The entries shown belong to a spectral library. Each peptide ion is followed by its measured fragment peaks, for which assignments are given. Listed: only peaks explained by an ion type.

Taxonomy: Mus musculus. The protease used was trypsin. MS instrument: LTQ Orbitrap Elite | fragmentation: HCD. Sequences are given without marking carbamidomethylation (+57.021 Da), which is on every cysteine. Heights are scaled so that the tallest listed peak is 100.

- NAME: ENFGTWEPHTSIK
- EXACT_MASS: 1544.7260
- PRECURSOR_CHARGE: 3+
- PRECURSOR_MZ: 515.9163
682.387: 100 = y6
578.295: 46 = y10++
341.698: 46 = y6++
569.288: 34 = y10-H2O++
226.082: 34 = b2-H2O
499.259: 32 = y8++
288.134: 24 = int. TW
147.112: 24 = y1
397.214: 23 = y7-H2O++
811.429: 22 = y7
244.093: 21 = b2
651.828: 21 = y11++
316.129: 20 = int. WE
549.782: 19 = y9++
642.817: 17 = y11-H2O++
490.746: 17 = y8-NH3++
345.156: 15 = int. GTW
997.510: 13 = y8
159.092: 12 = imm W
373.151: 11 = b3-H2O
201.123: 11 = int. SI
327.145: 10 = int. GTW-H2O
448.277: 10 = y4
130.086: 9 = y1-NH3
585.337: 8 = y5
173.128: 8 = int. SI-CO
430.171: 8 = b4-H2O
260.196: 7 = y2
216.099: 7 = a2
205.097: 7 = int. FG
664.379: 7 = y6-H2O
540.774: 6 = y9-H2O++
260.139: 6 = int. TW-CO
$$$$
Assignment confidence: firm, 99%

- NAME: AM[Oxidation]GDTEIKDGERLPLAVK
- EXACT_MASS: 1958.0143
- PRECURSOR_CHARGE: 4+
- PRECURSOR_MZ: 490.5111
580.988: 100 = y16+++
474.511: 91 = prec-CH4SO++++
474.762: 81 = prec-CH4SO++++ 13C
630.000: 37 = y17+++
523.637: 30 = y14+++
447.277: 22 = y12+++ 13C
446.942: 20 = y12+++
549.319: 18 = y10++
613.368: 16 = y11++
561.979: 13 = y15+++
473.003: 12 = y17++++ 13C
670.410: 10 = y12++ 13C
472.752: 9 = y17++++
784.950: 7 = y14++
857.434: 7 = b16++
371.228: 7 = int. EIK
669.909: 6 = y12++
734.433: 6 = y13++
219.081: 6 = b2
317.219: 5 = y3
557.217: 5 = b6-CH4SO
391.128: 4 = b4
246.181: 3 = y2
398.776: 3 = y7++
$$$$
Assignment confidence: firm, 99%